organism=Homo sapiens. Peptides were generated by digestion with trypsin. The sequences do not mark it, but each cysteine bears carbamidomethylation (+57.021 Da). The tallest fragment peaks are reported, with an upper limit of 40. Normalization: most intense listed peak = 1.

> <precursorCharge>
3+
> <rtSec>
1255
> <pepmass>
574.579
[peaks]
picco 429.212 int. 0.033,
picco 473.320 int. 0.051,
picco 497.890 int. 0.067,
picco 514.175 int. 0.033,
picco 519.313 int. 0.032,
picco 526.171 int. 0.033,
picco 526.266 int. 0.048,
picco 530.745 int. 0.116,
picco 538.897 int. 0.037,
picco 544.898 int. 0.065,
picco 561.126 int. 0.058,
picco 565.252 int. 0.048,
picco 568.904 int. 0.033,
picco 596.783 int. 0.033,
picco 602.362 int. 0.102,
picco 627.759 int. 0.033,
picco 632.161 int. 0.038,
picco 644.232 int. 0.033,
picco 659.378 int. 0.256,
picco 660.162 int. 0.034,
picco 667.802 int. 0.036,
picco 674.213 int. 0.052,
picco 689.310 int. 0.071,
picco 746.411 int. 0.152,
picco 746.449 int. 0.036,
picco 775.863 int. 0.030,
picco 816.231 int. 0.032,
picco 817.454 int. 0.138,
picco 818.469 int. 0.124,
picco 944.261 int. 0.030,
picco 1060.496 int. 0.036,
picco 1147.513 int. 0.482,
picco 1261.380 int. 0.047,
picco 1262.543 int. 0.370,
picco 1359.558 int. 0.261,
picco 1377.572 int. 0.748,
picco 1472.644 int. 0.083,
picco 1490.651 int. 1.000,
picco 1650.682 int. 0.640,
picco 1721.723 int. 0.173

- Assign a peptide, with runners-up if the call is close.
  ACLDDSY[Phospho]ASGEGLKR
ID confidence: 0.99
Other contenders: -

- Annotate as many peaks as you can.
  y13 1490.651 | y12 1377.572 | y14 1650.682 | y10 1147.513 | y11 1262.543 | y12-H2O 1359.558 | y6 659.378 | parent 1721.723 | y7 746.411 | y8 817.454 | y9++ 530.745 | y5 602.362 | y13-H2O 1472.644 | int DDSY[Phospho] 561.126 | y4 473.320 | y10-H2O++ 565.252 | parent-NH3+++ 568.904 | b6-H2O 644.232